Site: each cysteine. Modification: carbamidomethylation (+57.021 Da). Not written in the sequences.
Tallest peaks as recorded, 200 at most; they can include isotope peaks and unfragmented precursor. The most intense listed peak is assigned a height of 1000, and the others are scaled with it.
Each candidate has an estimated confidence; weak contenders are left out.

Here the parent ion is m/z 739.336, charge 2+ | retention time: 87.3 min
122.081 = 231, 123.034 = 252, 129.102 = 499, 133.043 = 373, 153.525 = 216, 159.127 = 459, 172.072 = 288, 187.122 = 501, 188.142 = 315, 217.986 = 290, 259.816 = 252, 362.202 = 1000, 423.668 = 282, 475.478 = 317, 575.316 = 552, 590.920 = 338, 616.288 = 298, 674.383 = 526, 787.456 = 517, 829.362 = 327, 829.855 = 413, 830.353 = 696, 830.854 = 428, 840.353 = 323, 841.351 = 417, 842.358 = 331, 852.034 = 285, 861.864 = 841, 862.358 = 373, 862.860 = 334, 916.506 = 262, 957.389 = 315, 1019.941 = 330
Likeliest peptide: GNCDDELVNVTNK [secure]
Modified residues: only the fixed ones
Elemental formula: C58H96N18O25S
Bonds covered: 6 of 12
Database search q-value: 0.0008
Protein: Clathrin heavy chain (LOC112286521, A9T0L4)
Residues: 938-950
Order not shown by the fragments: G1-N2, C3-D5, N9-V10, T11-K13
Ion assignments:
129.102,y1-H2O
133.043,imm C(cam)
172.072,b2
362.202,y3
575.316,y5
674.383,y6
787.456,y7
916.506,y8

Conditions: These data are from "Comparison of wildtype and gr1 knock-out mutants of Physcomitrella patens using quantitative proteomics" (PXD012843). The biological source of the sample is Physcomitrium patens. Recorded for this sample: material: protonema; treatment: low light; mixed genotypes: wild type background (plastid roGFP2 sensor line) and gr1 knockout. For digestion, trypsin was used. MS2 spectra: HCD, acquired on Q Exactive.